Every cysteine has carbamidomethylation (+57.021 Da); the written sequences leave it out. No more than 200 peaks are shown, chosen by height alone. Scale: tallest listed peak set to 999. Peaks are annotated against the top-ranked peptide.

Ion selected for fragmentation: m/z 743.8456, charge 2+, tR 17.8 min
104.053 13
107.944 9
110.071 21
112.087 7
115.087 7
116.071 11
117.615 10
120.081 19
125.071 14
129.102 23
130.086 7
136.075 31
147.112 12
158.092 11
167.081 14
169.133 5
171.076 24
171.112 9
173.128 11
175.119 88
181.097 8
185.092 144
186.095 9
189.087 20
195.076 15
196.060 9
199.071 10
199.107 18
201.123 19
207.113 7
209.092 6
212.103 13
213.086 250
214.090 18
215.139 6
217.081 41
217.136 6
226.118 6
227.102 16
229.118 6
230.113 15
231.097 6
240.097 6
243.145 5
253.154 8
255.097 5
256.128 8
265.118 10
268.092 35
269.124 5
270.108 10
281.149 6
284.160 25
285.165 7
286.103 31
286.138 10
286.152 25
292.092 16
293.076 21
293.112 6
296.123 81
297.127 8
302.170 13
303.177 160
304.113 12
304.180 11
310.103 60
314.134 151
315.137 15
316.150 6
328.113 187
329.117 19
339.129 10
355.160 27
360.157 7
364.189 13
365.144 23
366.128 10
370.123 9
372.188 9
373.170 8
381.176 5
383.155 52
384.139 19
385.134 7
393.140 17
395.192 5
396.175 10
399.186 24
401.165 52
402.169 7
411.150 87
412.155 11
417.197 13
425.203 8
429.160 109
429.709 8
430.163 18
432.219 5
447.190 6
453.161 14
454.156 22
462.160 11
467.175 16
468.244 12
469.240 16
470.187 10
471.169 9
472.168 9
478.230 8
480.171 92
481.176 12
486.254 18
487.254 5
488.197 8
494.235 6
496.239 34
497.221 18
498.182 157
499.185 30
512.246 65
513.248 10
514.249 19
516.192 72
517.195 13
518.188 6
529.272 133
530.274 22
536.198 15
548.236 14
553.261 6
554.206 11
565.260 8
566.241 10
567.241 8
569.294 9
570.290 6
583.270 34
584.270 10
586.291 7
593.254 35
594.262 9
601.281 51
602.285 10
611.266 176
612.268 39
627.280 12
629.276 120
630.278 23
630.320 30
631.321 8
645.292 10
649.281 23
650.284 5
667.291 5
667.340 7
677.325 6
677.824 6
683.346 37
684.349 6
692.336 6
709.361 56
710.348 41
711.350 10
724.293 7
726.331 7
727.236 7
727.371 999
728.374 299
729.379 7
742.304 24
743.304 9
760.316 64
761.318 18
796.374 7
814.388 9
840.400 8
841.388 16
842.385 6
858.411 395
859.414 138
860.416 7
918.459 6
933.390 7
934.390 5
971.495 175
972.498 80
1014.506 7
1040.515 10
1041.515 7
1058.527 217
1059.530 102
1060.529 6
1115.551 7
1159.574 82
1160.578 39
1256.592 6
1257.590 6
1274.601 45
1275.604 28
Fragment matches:
immonium M: 104.053
immonium R-NH3: 112.087
y1-NH3: 158.092
int(TS-H2O): 171.076
int(PT-CO): 171.112
int(SL-CO): 173.128
y1: 175.119
int(PT-H2O): 181.097
a2: 185.092
a2 M+1: 186.095
int(TS): 189.087
b2-H2O: 195.076
int(DT-H2O): 199.071
int(PT): 199.107
int(SL): 201.123
int(PE-H2O): 209.092
b2: 213.086
b2 M+1: 214.090
int(DT): 217.081
int(PE): 227.102
int(TSL-H2O): 284.160
y2-H2O: 285.165
int(DTS-H2O): 286.103
y2-NH3: 286.152
int(PDT-H2O): 296.123
int(PDT-H2O) M+1: 297.127
int(TSL): 302.170
y2: 303.177
int(DTS): 304.113
y2 M+1: 304.180
b3-H2O: 310.103
int(PDT): 314.134
int(PDT) M+1: 315.137
b3: 328.113
b3 M+1: 329.117
int(PEQ): 355.160
y6++: 364.189
a4: 401.165
a4 M+1: 402.169
b4-H2O: 411.150
b4-H2O M+1: 412.155
int(DTSL): 417.197
int(PTPE): 425.203
b4: 429.160
y7++: 429.709
b4 M+1: 430.163
y3: 432.219
y8++: 486.254
a5: 488.197
b5-H2O: 498.182
b5-H2O M+1: 499.185
y4-NH3: 512.246
y4-NH3 M+1: 513.248
int(PDTSL): 514.249
b5: 516.192
b5 M+1: 517.195
y4: 529.272
y4 M+1: 530.274
int(PTPEQ): 553.261
a6: 601.281
a6 M+1: 602.285
b6-H2O: 611.266
b6-H2O M+1: 612.268
b6: 629.276
b6 M+1: 630.278
y5: 630.320
y5 M+1: 631.321
int(PDTSLM): 645.292
y12-H2O++: 677.325
y12-NH3++: 677.824
y6-H2O: 709.361
y6-NH3: 710.348
y6-NH3 M+1: 711.350
y6: 727.371
y6 M+1: 728.374
y6 M+2: 729.379
b7: 760.316
b7 M+1: 761.318
y7-H2O: 840.400
y7-NH3: 841.388
y7-NH3 M+1: 842.385
y7: 858.411
y7 M+1: 859.414
y7 M+2: 860.416
y8: 971.495
y8 M+1: 972.498
y9-H2O: 1040.515
y9-H2O M+1: 1041.515
y9: 1058.527
y9 M+1: 1059.530
y9 M+2: 1060.529
y10: 1159.574
y10 M+1: 1160.578
y11-H2O: 1256.592
y11-H2O M+1: 1257.590
y11: 1274.601
y11 M+1: 1275.604
Candidate sequences:
1) DPDTSLMPTPEQR 0.99
PTMs: none | Formula: C61H99N17O24S | Theoretical neutral mass: 1485.6770 Da | Precursor error: -0.2 ppm | Protein match: Fe-S oxidoreductase (COPRO5265_1239, B5Y9U8) | Location: 285-297 | Measured neutral mass: 1485.677 Da | Order taken from the database: D1-P2

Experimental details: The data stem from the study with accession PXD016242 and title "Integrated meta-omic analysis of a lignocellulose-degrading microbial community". The sample: organism: SEM1b microbial consortium (Ruminiclostridium thermocellum, Coprothermobacter proteolyticus, Methanothermobacter thermautotrophicus and others); material: cells from culture; medium: spruce cellulose medium; time: 18 h. The digest was prepared with trypsin. How were the spectra acquired? On Q Exactive, using HCD.